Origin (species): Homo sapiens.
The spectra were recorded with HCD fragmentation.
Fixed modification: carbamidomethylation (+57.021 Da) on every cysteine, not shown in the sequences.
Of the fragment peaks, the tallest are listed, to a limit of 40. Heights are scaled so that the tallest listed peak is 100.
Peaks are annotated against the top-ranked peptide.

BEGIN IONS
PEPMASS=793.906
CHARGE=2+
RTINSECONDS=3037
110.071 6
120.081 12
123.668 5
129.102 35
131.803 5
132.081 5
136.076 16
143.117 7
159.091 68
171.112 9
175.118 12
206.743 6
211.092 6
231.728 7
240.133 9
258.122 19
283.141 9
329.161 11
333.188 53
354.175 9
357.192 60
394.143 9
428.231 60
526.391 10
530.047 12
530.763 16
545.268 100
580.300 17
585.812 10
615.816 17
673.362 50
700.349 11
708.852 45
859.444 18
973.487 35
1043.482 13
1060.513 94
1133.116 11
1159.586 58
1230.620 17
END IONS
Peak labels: y1 = 175.118, y3 = 333.188, y5 = 545.268, y6 = 673.362, y7 = 859.444, y8 = 973.487, y9 = 1060.513, y9^2+ = 530.763, y10 = 1159.586, y10^2+ = 580.300, y11 = 1230.620, y11^2+ = 615.816, y12^2+ = 708.852, b2 = 171.112, b3 = 357.192, b4 = 428.231, y9-NH3 = 1043.482, y12-NH3^2+ = 700.349, a2 = 143.117, internal-AW = 258.122, internal-AWA = 329.161, immonium W = 159.091
Assignment: VAWAVSNWKPDSAR, very high, 99%
Calculated monoisotopic mass: 1585.8001 Da; Precursor neutral mass: 1585.797 Da